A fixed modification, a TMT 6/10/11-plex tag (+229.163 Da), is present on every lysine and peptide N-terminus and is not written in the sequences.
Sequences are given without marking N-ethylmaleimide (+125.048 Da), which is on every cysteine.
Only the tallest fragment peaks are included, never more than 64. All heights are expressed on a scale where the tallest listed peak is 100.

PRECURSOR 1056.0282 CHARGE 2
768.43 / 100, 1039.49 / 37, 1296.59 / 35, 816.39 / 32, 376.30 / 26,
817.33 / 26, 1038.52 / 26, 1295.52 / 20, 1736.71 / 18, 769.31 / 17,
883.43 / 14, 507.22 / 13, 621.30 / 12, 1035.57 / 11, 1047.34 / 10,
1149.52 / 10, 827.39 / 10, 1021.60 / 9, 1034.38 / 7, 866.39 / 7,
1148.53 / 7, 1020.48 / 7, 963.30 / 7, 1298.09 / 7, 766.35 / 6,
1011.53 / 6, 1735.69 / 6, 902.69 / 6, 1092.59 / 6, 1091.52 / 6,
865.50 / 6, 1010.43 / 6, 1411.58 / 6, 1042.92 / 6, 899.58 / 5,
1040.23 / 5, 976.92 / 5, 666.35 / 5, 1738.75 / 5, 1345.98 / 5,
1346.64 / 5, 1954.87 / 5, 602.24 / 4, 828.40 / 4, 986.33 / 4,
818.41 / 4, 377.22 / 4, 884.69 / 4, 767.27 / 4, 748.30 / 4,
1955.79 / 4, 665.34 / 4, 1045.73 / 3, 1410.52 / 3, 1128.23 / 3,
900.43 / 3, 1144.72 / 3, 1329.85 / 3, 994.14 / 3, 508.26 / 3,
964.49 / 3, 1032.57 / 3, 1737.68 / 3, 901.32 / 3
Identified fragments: 816.39 [b5]; 376.30 [y1]; 1295.52 [y10]; 827.39 [y14++]; 1148.53 [y9]; 1020.48 [b7]; 963.30 [b6]; 766.35 [y5]; 1735.69 [b14]; 1091.52 [y8]; 865.50 [y6]; 602.24 [b3]; 377.22 [y1 isotope]; 767.27 [y5 isotope]; 748.30 [y5-H2O]; 665.34 [y4]; 1410.52 [y11]; 964.49 [b6 isotope]
Peptide call: CGSVDFGPEVTSSDK [secure, 99%]
Mods: only the fixed ones | Calculated mass: 2110.0294 Da | Precursor error: +5.9 ppm | Intensity explained: 25% | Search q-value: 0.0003 | Protein: Vacuolar protein sorting-associated protein 33B (Vps33b, P59016) | Species: Mus musculus | Order taken from the database: G2-S3, P8-E9, S12-D14

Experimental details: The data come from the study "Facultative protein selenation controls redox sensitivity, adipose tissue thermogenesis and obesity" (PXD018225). The sample comes from Mus musculus. The protein sample was treated with trypsin for digestion. The instrument in this experiment was LTQ Orbitrap Velos; ions were fragmented by CID. Low-resolution MS/MS; allow 0.5 m/z on fragment masses.